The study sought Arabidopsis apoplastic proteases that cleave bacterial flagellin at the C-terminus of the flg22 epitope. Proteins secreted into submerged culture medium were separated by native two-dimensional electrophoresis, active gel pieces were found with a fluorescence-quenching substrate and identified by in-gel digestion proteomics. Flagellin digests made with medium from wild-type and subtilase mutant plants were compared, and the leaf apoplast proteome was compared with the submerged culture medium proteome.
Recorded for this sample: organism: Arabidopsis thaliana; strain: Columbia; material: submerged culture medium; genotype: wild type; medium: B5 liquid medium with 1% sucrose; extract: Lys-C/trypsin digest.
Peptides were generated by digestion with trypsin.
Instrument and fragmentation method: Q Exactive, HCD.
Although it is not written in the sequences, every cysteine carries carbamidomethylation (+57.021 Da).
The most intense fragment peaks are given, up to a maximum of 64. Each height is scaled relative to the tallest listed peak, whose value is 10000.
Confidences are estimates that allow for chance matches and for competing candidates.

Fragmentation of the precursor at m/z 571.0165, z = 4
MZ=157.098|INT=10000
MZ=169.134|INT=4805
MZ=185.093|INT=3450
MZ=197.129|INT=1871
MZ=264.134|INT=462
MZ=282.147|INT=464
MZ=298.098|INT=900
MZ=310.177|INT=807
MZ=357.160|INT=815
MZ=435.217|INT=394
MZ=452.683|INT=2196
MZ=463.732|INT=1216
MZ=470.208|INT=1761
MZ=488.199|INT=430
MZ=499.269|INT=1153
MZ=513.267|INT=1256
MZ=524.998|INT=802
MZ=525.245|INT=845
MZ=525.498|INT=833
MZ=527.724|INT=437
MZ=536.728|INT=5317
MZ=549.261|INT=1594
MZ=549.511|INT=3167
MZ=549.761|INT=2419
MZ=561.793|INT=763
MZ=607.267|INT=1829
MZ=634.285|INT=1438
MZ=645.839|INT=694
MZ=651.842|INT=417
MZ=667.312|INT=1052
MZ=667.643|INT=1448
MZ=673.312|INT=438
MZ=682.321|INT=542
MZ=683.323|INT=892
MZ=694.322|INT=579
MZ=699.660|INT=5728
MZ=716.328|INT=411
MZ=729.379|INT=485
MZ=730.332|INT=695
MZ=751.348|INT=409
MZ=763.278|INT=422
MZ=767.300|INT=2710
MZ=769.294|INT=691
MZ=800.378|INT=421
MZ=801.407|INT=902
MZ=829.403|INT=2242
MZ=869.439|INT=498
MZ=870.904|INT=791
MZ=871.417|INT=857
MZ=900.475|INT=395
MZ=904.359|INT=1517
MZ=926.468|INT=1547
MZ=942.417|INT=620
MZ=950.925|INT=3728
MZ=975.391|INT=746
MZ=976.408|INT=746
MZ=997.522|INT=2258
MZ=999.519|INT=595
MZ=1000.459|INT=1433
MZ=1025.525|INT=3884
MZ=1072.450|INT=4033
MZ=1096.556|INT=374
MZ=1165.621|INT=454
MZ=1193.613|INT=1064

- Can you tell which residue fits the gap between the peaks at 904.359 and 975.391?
  The gap amounts to 71.032; the matching residue is alanine (A) at residue mass 71.037.

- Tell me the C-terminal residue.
  Residue: lysine (K).

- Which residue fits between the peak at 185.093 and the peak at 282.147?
  The gap comes to 97.054. The residue that fits is proline (P), residue mass 97.053.

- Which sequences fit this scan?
  #1 SPPVCAGRVEGVPAHCHCYK (very strong, 99%)

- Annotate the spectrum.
  a2 (157.10), int(PV-CO) (169.13), b2 (185.09), int(PV) (197.13), b3-H2O (264.13), b3 (282.15), int(HC) (298.10), y2 (310.18), int(PVC) (357.16), y6++ (452.68), y3 (470.21), y7++ (488.20), y18++++ (525.00), y18++++ 13C (525.25), y18++++ 13C2 (525.50), y8++ (536.73), y19++++ (549.26), y19++++ 13C (549.51), y19++++ 13C2 (549.76), y4 (607.27), y16+++ (634.29), y17+++ (667.31), y17+++ 13C (667.64), y18+++ (699.66), int(PAHCHC) (763.28), y5 (767.30), y15++ (870.90), y6 (904.36), y16-NH3++ (942.42), y16++ (950.93), y7 (975.39), y17++ (1000.46), y8 (1072.45)